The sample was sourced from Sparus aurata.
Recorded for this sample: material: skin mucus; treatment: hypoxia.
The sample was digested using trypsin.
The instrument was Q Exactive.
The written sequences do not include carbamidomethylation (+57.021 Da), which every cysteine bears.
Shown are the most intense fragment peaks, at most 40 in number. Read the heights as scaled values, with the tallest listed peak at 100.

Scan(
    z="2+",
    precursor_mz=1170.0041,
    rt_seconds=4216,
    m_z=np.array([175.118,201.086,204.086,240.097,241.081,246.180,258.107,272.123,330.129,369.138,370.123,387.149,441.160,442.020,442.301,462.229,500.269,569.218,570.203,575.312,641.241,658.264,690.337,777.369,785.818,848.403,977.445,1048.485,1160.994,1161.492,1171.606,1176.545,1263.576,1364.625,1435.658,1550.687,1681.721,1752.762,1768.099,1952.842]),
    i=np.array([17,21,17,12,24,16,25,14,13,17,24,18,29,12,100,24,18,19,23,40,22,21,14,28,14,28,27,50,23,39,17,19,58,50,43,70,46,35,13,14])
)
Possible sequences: {"QEEAEAMDATSQAEASDLSAER": "99%"}
PTMs: none
Precursor mass error: +3.0 ppm
Share of listed intensity explained: 81%
Bonds covered: 17 of 21
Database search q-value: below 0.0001
Protein match: DNA replication licensing factor MCM3 (MCM3, A0A671WTF9)
Order not fixed by the main ion series: Q1-E2, A4-E5, S19-E21
Labelled peaks:
175.118: y1
462.229: y4
575.312: y5
690.337: y6
777.369: y7
848.403: y8
977.445: y9
1048.485: y10
1176.545: y11
1263.576: y12
1364.625: y13
1435.658: y14
1550.687: y15
1681.721: y16
1752.762: y17
1952.842: y19
258.107: b2
387.149: b3
658.264: b6
240.097: b2-H2O
241.081: b2-NH3
369.138: b3-H2O
370.123: b3-NH3
441.160: b4-NH3
569.218: b5-H2O
570.203: b5-NH3
641.241: b6-NH3
1160.994: precursor-H2O^2
1161.492: precursor-NH3^2
201.086: int(EA)
272.123: int(AEA)
330.129: int(EEA)